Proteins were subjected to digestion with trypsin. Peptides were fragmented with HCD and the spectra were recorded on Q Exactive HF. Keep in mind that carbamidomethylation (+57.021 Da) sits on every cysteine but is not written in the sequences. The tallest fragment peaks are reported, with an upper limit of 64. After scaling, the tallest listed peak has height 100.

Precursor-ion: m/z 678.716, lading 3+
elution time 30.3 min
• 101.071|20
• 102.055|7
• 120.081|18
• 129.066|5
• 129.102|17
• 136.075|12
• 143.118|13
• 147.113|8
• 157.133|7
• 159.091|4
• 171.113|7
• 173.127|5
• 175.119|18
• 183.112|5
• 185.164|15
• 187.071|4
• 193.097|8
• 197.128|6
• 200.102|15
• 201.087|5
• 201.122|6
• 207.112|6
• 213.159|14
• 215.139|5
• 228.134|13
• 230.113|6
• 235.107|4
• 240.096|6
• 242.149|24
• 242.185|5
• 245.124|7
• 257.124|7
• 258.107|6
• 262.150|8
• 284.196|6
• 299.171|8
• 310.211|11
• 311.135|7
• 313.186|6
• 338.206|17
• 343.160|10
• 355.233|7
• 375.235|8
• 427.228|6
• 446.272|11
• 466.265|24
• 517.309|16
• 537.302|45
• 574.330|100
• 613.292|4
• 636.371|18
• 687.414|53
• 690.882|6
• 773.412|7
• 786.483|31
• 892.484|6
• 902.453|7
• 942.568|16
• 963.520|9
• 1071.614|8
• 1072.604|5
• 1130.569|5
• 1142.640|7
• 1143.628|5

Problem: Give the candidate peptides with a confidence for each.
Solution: [Gln->pyro-Glu]-QLIQAVQQAEGVVLGAALSR
Assignment confidence: firm, 99%

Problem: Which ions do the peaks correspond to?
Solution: 101.071 (immonium Q), 102.055 (immonium E), 129.066 (internal GA), 143.118 (internal AV-CO), 171.113 (internal AV), 173.127 (internal LS-CO), 175.119 (y1), 183.112 (internal LS-H2O), 185.164 (internal VL-CO), 187.071 (internal EG), 197.128 (a2), 200.102 (internal QA), 201.087 (internal AE), 201.122 (internal LS), 207.112 (b2-H2O), 213.159 (internal VL), 228.134 (internal VQ), 240.096 (internal AEG-H2O), 242.149 (internal IQ), 245.124 (y2-NH3), 257.124 (internal QQ), 258.107 (internal AEG), 262.150 (y2), 299.171 (internal QAV), 310.211 (a3), 313.186 (internal IQA), 338.206 (b3), 355.233 (internal LIQ), 375.235 (y3), 427.228 (internal QAVQ), 446.272 (y4), 466.265 (b4), 517.309 (y5), 537.302 (b5), 574.330 (y6), 636.371 (b6), 687.414 (y7), 690.882 (y14-H2O++), 786.483 (y8), 892.484 (b8), 942.568 (y10), 963.520 (b9), 1071.614 (y11)

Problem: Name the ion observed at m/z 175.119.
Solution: The peak at m/z 175.119 comes from y1, that is, the last residue (R), charge 1+.

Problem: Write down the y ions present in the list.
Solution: y1, y2, y3, y4, y5, y6, y7, y8, y10 and y11.